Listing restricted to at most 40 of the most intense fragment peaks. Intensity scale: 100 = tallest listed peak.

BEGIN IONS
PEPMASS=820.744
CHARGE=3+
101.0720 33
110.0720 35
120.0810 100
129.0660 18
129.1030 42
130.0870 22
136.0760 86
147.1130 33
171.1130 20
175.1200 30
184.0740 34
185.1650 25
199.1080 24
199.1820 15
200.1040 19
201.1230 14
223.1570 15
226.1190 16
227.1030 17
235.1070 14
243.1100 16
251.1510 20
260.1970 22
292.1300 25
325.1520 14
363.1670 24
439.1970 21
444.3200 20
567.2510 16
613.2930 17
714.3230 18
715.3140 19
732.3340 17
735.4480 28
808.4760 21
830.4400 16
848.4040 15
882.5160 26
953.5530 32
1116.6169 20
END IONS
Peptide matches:
  EAAANQFPTSAGAQYAFYQALLK (90%)
Modified residues: none
Chemical formula: C113H166N28O34
Cleavages seen: 8 of 22
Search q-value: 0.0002
Taxon: Neurospora crassa
Order taken from the database: E1-F7, P8-Q14, Y18-Q19, A20-L21
Explained peaks:
| m/z | ion |
|---|---|
| 120.08 | imm F |
| 136.08 | imm Y |
| 129.10 | y1-H2O |
| 147.11 | y1 |
| 101.07 | imm Q |
| 953.55 | y8 |
| 735.45 | y6 |
| 882.52 | y7 |
| 292.13 | int QY |
| 199.11 | int PT |
| 363.17 | int AQY |
| 260.20 | y2 |
| 130.09 | y1-NH3 |
| 439.20 | b5-H2O |
| 171.11 | int PT-CO |
| 444.32 | y4 |
| 1116.62 | y9 |
| 200.10 | int AQ |
| 715.31 | b7-NH3 |
| 129.07 | int AG |
| 714.32 | b7-H2O |
| 732.33 | b7 |
| 567.25 | b6-H2O |
| 243.11 | int NQ |
| 235.11 | int YA |
| 325.15 | b4-H2O |

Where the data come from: The biological material was derived from Neurospora crassa. Experimental condition: strain: FGSC 2489; genotype: wild type; medium: Vogel's salts, pre-grown on 2% sucrose; treatment: cellobiose; dose: 0.5%; time: 2 minute. Digestion enzyme: trypsin. Spectra from Q Exactive.